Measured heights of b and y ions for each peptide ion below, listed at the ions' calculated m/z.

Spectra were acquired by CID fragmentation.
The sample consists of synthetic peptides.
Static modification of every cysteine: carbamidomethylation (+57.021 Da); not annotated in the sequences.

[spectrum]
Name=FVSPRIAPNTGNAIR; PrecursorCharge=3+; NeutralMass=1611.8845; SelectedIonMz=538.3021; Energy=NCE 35
Ion m/z	RelativeIntensity %	annotation
247.144	14	b2+
316.180	1	y6++
334.176	3	b3+
359.240	4	y3+
386.229	4	b7++
421.728	14	y8++
434.756	1	b8++
473.283	3	y4+
491.777	2	b9++
530.305	4	y5+
570.812	1	b11++
631.352	7	y6+
640.365	10	y12++
683.881	100	y13++
733.415	5	y14++
771.451	8	b7+
842.448	2	y8+

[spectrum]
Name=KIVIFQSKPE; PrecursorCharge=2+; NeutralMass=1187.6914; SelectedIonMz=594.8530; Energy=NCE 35
Ion m/z	RelativeIntensity %	annotation
242.186	6	b2+
245.113	66	y2+
341.255	9	b3+
368.187	1	y6++
373.208	6	y3+
424.729	2	y7++
454.339	20	b4+
460.240	13	y4+
472.800	4	b8++
474.263	3	y8++
521.326	24	b9++
530.805	8	y9++
588.299	1	y5+
601.407	9	b5+
729.466	15	b6+
735.367	58	y6+
816.498	18	b7+
848.451	46	y7+
944.593	100	b8+
947.520	66	y8+
1041.646	8	b9+
1060.604	34	y9+

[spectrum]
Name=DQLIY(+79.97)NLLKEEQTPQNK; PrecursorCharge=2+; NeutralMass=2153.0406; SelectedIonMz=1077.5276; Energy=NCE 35
Ion m/z	RelativeIntensity %	annotation
357.177	11	b3+
389.214	3	y3+
470.261	12	b4+
486.267	100	y4+
487.233	22	y8++
551.280	1	y9++
587.315	30	y5+
655.823	1	b10++
664.364	1	y11++
713.291	9	b5+
715.373	19	y6+
784.374	1	b12++
827.333	17	b6+
834.898	5	b13++
842.901	15	y13++
844.416	42	y7+
883.424	1	b14++
899.443	24	y14++
940.418	46	b7+
947.453	16	b15++
955.985	37	y15++
973.458	68	y8+
1004.475	7	b16++
1020.014	60	y16++
1053.502	36	b8+
1101.553	71	y9+
1181.597	11	b9+
1214.638	39	y10+
1310.639	20	b10+
1327.722	16	y11+
1439.682	33	b11+
1441.765	28	y12+
1567.740	36	b12+
1668.788	45	b13+
1684.794	15	y13+
1797.878	4	y14+
1893.899	4	b15+

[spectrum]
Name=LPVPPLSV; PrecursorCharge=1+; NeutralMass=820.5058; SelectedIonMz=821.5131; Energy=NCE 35
Ion m/z	RelativeIntensity %	annotation
407.265	59	b4+
415.255	100	y4+
504.318	6	b5+
512.308	5	y5+
611.376	37	y6+
617.402	23	b6+
704.434	23	b7+
708.429	65	y7+

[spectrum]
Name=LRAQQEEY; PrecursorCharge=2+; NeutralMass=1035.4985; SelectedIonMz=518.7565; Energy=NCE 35
Ion m/z	RelativeIntensity %	annotation
182.081	38	y1+
270.192	15	b2+
311.124	9	y2+
341.230	2	b3+
363.698	7	b6++
428.220	100	b7++
440.166	7	y3+
469.288	22	b4+
568.225	10	y4+
597.347	30	b5+
726.389	44	b6+
767.321	16	y6+
855.432	98	b7+

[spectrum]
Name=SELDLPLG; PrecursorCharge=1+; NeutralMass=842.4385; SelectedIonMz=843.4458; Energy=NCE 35
Ion m/z	RelativeIntensity %	annotation
286.176	38	y3+
330.166	7	b3+
399.260	6	y4+
445.193	17	b4+
514.287	3	y5+
558.277	100	b5+
627.371	6	y6+
655.330	9	b6+
768.414	31	b7+

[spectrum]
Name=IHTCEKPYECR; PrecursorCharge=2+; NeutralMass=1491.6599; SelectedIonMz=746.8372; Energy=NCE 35
Ion m/z	RelativeIntensity %	annotation
251.150	29	b2+
335.150	30	y2+
352.198	13	b3+
426.705	2	y6++
464.192	3	y3+
512.229	3	b4+
571.242	4	y8++
621.766	83	y9++
627.255	4	y4+
641.271	23	b5+
690.295	59	y10++
724.308	100	y5+
769.366	24	b6+
852.403	40	y6+
866.419	1	b7+
981.446	17	y7+
1029.482	3	b8+
1141.476	41	y8+
1158.525	23	b9+
1242.524	64	y9+
1318.555	3	b10+

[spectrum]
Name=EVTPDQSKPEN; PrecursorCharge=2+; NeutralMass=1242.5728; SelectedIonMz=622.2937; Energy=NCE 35
Ion m/z	RelativeIntensity %	annotation
262.103	2	y2+
330.166	9	b3+
359.156	36	y3+
409.188	3	y7++
427.219	2	b4+
443.219	2	b8++
457.714	43	y8++
487.251	16	y4+
491.746	3	b9++
508.238	3	y9++
542.246	18	b5+
556.267	24	b10++
557.772	11	y10++
574.283	21	y5+
670.304	5	b6+
702.342	11	y6+
757.336	10	b7+
817.369	5	y7+
885.431	26	b8+
914.421	100	y8+
982.484	1	b9+
1111.527	5	b10+

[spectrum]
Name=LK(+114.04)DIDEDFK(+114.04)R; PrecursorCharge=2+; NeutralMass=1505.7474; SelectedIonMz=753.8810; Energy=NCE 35
Ion m/z	RelativeIntensity %	annotation
350.187	1	b5++
356.229	15	b2+
417.257	7	y2+
471.256	23	b3+
472.222	4	b7++
564.325	29	y3+
584.340	18	b4+
666.825	1	b9++
679.352	23	y4+
697.339	47	y9++
699.367	25	b5+
808.395	38	y5+
828.410	8	b6+
923.422	50	y6+
943.437	14	b7+
1036.506	30	y7+
1090.505	5	b8+
1151.533	100	y8+
1332.643	10	b9+

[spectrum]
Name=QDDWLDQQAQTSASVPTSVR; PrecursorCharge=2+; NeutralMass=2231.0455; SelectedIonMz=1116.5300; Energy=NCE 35
Ion m/z	RelativeIntensity %	annotation
359.120	10	b3+
658.388	2	y6+
745.420	8	y7+
773.310	100	b6+
901.369	25	b7+
903.489	2	y9+
1004.537	3	y10+
1052.501	3	y19++
1100.464	1	b9+
1203.633	4	y12+
1331.691	12	y13+
1459.750	30	y14+
1487.640	19	b13+
1873.940	6	y17+
1958.873	2	b18+

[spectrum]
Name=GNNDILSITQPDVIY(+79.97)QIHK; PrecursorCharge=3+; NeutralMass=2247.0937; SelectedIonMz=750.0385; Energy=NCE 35
Ion m/z	RelativeIntensity %	annotation
401.142	4	b4+
441.218	1	y6++
490.752	1	y7++
514.226	10	b5+
525.314	2	y4+
548.265	1	y8++
596.792	10	y9++
627.310	9	b6+
660.821	10	y10++
711.345	39	y11++
714.342	8	b7+
767.887	10	y12++
768.344	8	y5+
811.403	62	y13++
827.426	4	b8+
867.945	100	y14++
881.428	2	y6+
924.487	23	y15++
928.473	4	b9+
980.497	2	y7+
982.000	12	y16++
1039.022	7	y17++
1051.501	2	b18++
1056.532	2	b10+
1192.576	7	y9+

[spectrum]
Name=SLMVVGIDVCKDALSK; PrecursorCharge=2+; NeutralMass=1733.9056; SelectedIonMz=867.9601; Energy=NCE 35
Ion m/z	RelativeIntensity %	annotation
332.164	12	b3+
347.229	3	y3+
418.266	11	y4+
431.232	15	b4+
460.747	2	y8++
518.261	2	y9++
530.301	9	b5+
533.293	6	y5+
574.803	2	y10++
587.322	8	b6+
601.817	2	b11++
603.313	13	y11++
652.848	26	y12++
659.331	3	b12++
661.388	6	y6+
694.849	3	b13++
700.406	6	b7+
702.382	26	y13++
751.391	1	b14++
767.902	35	y14++
794.907	4	b15++
815.433	5	b8+
821.419	20	y7+
824.444	4	y15++
914.502	2	b9+
920.487	27	y8+
1035.514	53	y9+
1074.532	2	b10+
1148.598	20	y10+
1202.627	2	b11+
1205.620	100	y11+
1304.688	48	y12+
1317.654	16	b12+
1388.691	8	b13+
1403.756	8	y13+
1501.775	15	b14+
1534.797	2	y14+
1588.807	5	b15+

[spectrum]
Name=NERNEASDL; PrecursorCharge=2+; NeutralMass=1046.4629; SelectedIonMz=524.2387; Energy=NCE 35
Ion m/z	RelativeIntensity %	annotation
244.093	3	b2+
247.129	16	y2+
334.161	10	y3+
357.662	7	b6++
400.194	4	b3+
401.178	4	b7++
405.198	7	y4+
458.691	100	b8++
467.217	3	y8++
514.237	4	b4+
643.279	14	b5+
648.284	4	y6+
714.317	33	b6+
801.349	35	b7+
804.385	10	y7+
916.375	16	b8+